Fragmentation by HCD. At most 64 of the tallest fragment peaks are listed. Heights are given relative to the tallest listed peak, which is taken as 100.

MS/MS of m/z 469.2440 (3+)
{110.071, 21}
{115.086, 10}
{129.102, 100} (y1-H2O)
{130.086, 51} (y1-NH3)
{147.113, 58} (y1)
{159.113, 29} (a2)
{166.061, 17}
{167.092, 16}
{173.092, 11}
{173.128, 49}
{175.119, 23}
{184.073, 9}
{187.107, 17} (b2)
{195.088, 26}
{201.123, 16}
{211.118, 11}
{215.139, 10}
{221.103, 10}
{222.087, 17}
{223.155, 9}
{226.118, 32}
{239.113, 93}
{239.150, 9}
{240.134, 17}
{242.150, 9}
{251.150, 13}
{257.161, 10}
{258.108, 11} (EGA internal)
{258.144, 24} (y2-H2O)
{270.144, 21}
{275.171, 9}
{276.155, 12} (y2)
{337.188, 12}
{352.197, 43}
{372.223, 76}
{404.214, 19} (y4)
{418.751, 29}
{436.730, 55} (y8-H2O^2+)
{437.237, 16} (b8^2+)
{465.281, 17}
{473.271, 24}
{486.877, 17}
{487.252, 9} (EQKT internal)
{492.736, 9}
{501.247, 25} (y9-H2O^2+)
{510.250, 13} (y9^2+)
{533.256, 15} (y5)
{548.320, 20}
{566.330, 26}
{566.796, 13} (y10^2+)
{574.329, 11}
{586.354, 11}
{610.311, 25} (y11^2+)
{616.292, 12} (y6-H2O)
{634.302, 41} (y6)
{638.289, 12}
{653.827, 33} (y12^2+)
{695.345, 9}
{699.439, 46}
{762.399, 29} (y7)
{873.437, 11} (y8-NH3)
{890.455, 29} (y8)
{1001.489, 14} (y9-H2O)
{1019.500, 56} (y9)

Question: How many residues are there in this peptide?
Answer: 13 residues in total.

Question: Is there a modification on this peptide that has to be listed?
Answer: No, none to report.

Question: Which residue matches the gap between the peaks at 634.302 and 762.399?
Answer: A gap of 128.097 fits lysine (K), residue mass 128.095.

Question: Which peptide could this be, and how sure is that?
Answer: VSSIEQKTEGAEK (near certain)

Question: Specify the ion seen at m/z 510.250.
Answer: The ion observed at m/z 510.250 is y9^2+. It represents the last 9 residues (EQKTEGAEK), charge 2+.

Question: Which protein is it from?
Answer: 14-3-3 protein zeta/delta (YWHAZ, P63104), residues 62 to 74.

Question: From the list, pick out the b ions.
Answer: b2 and b8.

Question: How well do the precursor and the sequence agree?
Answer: The computed m/z is 469.2438; the error is therefore +0.4 ppm.